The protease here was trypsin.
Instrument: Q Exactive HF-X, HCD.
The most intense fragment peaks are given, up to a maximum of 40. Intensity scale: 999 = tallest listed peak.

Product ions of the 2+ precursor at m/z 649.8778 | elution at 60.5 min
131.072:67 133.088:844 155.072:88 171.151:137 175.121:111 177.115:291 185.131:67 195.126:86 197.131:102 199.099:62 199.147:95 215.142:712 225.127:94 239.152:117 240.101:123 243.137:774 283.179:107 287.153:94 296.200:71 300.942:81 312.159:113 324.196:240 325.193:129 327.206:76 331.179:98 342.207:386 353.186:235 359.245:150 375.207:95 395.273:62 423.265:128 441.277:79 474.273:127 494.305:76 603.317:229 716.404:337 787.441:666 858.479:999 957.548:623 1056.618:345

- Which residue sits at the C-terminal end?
  R = arginine.

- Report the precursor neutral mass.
  Using (m/z − 1.00728) × 2, the mass is 1297.741 Da.

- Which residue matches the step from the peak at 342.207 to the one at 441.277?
  The gap equals 99.070 and corresponds to valine (V), which has a residue mass of 99.068.

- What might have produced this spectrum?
  EIVVAALEDALR [firm, 99%]

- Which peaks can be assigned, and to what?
  internal VV-CO 171.151; y1 175.121; internal AL 185.131; internal VV 199.147; a2 215.142; b2-H2O 225.127; b2 243.137; b3-H2O 324.196; b3 342.207; y3 359.245; b4-H2O 423.265; b4 441.277; y4 474.273; b5-H2O 494.305; y5 603.317; y6 716.404; y7 787.441; y8 858.479; y9 957.548; y10 1056.618